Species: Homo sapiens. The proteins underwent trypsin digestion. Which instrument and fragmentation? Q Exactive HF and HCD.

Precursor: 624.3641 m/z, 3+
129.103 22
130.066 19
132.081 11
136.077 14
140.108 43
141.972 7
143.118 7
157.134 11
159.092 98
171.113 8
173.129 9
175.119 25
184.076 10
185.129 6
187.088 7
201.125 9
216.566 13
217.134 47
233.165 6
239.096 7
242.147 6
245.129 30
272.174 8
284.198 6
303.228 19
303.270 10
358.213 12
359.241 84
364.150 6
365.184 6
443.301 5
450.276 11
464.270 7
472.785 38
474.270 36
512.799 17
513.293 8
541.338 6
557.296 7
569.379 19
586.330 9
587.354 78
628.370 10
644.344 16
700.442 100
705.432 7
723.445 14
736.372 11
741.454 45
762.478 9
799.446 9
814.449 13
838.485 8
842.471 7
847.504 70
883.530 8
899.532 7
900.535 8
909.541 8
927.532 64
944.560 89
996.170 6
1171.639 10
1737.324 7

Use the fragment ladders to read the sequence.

The uncharged mass of the precursor at m/z 624.3641 (3+) is 1870.070 Da.

Here is the y series, read from the C-terminus and starting from water plus a proton (19.018):
y1 175.119: +156.101 = R
y? 359.241: +184.122 = a gap consistent with A + L/I
y? 474.270: +115.029 = D
y? 587.354: +113.084 = L/I
y? 700.442: +113.088 = L/I
y? 847.504: +147.062 = F
y? 944.560: +97.056 = P
Interval from the last y ion to the full peptide (MH+): 926.52 = a gap, left open

Reading from the N-terminal end, the b series starts at a proton (1.007):
b2 171.113: +170.106 = a gap consistent with A + V, or G + L/I
b3 284.198: +113.085 = L/I
b5 541.338: +257.140 = a gap consistent with E + K, or R + T
b6 628.370: +87.032 = S
b7 741.454: +113.084 = L/I
b8 927.532: +186.078 = W

Result: [gap 170.106]L[gap 257.140]SLWPFLLD[gap 184.122]R, incomplete where a mass is shown. Read L as L or I.

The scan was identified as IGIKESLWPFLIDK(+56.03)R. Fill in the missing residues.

Gap 170.106 -> IG (170.106)
Gap 257.140 -> KE (257.138)
Gap 184.122 -> K(+56.03) (184.121)
Calculated mass 1870.072 Da; observed 1870.070 Da.

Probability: 0.90
Annotated peaks:
m/z 143.118: a2
m/z 159.092: imm(W)
m/z 171.113: b2
m/z 173.129: SL-CO internal
m/z 175.119: y1
m/z 201.125: SL internal
m/z 217.134: PF-CO internal
m/z 245.129: PF internal
m/z 284.198: b3
m/z 358.213: PFL internal
m/z 359.241: y2
m/z 464.270: b8++
m/z 472.785: y7++
m/z 474.270: y3
m/z 512.799: b9++
m/z 541.338: b5
m/z 586.330: b10++
m/z 587.354: y4
m/z 628.370: b6
m/z 700.442: y5
m/z 723.445: b7-H2O
m/z 741.454: b7
m/z 842.471: y13-NH3++
m/z 847.504: y6
m/z 899.532: a8
m/z 927.532: b8
m/z 944.560: y7